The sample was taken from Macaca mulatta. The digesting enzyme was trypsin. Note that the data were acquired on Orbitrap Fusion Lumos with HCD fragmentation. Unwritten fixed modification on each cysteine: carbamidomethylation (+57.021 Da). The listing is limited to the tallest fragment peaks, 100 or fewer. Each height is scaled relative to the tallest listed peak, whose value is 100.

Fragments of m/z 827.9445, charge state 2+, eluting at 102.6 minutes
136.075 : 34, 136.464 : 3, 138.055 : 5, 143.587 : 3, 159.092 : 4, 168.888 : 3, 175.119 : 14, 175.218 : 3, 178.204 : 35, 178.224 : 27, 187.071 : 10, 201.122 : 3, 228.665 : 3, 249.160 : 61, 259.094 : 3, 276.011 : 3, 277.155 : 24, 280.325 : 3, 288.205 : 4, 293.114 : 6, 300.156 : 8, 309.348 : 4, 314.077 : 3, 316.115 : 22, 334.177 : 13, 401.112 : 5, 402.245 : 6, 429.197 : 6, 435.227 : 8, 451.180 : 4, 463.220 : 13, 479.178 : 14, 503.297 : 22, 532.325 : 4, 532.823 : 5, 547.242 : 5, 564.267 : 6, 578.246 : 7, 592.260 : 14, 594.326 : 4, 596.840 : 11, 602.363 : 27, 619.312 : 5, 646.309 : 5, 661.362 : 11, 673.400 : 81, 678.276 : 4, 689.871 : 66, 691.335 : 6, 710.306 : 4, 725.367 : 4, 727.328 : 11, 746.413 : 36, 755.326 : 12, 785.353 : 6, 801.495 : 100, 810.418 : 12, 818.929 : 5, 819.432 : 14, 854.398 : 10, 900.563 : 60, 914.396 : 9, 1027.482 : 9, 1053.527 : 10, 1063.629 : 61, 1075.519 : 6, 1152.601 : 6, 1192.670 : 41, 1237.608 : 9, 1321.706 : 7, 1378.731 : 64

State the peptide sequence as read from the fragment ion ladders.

Precursor record: m/z 827.9445 | charge 2+ | neutral mass 1653.874 Da.

Beginning at water plus a proton (19.018), read the y ions from the C-terminus:
y1 175.119: +156.101 = R
y2 288.205: +113.086 = L/I
y3 402.245: +114.040 = N
y4 503.297: +101.052 = T
y5 602.363: +99.066 = V
y6 673.400: +71.037 = A
y7 801.495: +128.095 = K
y8 900.563: +99.068 = V
y9 1063.629: +163.066 = Y
y10 1192.670: +129.041 = E
y11 1321.706: +129.036 = E
y12 1378.731: +57.025 = G
The gap from the last y ion to the whole peptide (MH+) is 276.15, which corresponds to tentatively L/I + Y, order unknown

From a start of one proton (1.007), the b ions read from the N-terminal end:
b2 277.155: +276.148 = tentatively L/I + Y, order unknown
b3 334.177: +57.022 = G
b4 463.220: +129.043 = E
b5 592.260: +129.040 = E
b6 755.326: +163.066 = Y
b7 854.398: +99.072 = V
b9 1053.527: +199.129 = tentatively A + K, order unknown
b10 1152.601: +99.074 = V

Partial sequence: (276.148 Da)GEEYVKAVTNLR. L stands for leucine or isoleucine, which have the same mass.

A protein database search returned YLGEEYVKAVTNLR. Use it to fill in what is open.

- YL: calculated 276.147, observed 276.148
Total: 1653.873 Da calculated, 1653.874 Da from the precursor.

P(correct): 0.99
Marked peaks: 136.08 (immonium Y) | 175.12 (y1) | 187.07 (int(GE)) | 201.12 (int(VT)) | 249.16 (a2) | 259.09 (int(EE)) | 277.16 (b2) | 288.21 (y2) | 293.11 (int(EY)) | 300.16 (int(LGE)) | 316.12 (int(GEE)) | 334.18 (b3) | 402.25 (y3) | 429.20 (int(LGEE)) | 435.23 (a4) | 463.22 (b4) | 479.18 (int(GEEY)) | 503.30 (y4) | 564.27 (a5) | 592.26 (b5) | 596.84 (y10^2) | 602.36 (y5) | 661.36 (y11^2) | 673.40 (y6) | 689.87 (y12^2) | 727.33 (a6) | 746.41 (y13^2) | 755.33 (b6) | 801.50 (y7) | 819.43 (prec-NH3^2) | 854.40 (b7) | 900.56 (y8) | 1053.53 (b9) | 1063.63 (y9) | 1152.60 (b10) | 1192.67 (y10) | 1321.71 (y11) | 1378.73 (y12)